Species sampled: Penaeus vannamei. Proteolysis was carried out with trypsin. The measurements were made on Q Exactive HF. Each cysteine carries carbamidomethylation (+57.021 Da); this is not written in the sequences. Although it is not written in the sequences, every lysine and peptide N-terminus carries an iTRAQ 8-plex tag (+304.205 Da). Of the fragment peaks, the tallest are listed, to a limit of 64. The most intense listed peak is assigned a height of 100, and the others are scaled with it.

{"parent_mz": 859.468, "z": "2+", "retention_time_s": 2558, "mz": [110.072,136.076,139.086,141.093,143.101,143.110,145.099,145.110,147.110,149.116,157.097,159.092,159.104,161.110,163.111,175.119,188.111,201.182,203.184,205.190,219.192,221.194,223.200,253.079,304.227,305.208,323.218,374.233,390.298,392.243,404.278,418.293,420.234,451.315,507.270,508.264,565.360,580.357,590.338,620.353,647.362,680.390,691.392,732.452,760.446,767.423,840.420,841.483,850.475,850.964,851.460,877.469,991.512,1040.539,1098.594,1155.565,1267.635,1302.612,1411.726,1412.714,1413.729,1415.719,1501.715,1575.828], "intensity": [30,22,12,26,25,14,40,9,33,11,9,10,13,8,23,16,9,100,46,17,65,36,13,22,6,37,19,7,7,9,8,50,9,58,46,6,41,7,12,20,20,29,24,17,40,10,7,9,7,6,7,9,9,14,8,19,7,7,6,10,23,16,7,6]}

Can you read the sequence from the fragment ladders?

For the precursor at m/z 859.468 in charge state 2+, the neutral mass is 1716.921 Da.

We read the y series from the C-terminus, starting from water plus a proton (19.018):
y1 451.315: +432.297 = K(+304.21)
y2 580.357: +129.042 = E
y4 841.483: +261.126 = a gap that could be F + N
y6 1098.594: +257.111 = a gap that could be A + W, or E + Q
Taking the last y ion from MH+ leaves 619.33 = a gap that could be E + W, after taking off the terminal +304.21

Series: b; read from: N-terminus; start: a proton (1.007):
b1 392.243: +391.236 = S with the terminal +304.21
b2 507.270: +115.027 = D
b3 620.353: +113.083 = L/I
b4 691.392: +71.039 = A
b5 877.469: +186.077 = W
b6 991.512: +114.043 = N
b8 1267.635: +276.123 = a gap that could be E + F
Last b -> MH+ - H2O (whole peptide): 432.28 = K(+304.21)

Given the precursor mass, the b ion at 991.512 and the y ion at 580.357 break bonds that are 147.07 apart: F

This spectrum was matched to SDIAWNFEK, which has a computed mass of 1716.930 Da. The masses do not tell L from I, so that choice is not read from the ladders.

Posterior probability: 0.99
Fragment matches: 451.315 is y1, 580.357 is y2, 841.483 is y4, 1098.594 is y6, 392.243 is b1, 507.270 is b2, 620.353 is b3, 691.392 is b4, 877.469 is b5, 991.512 is b6, 1267.635 is b8, 850.475 is prec-H2O^2, 850.964 is prec-NH3^2, 159.092 is immonium W, 851.460 is prec-NH3^2 13C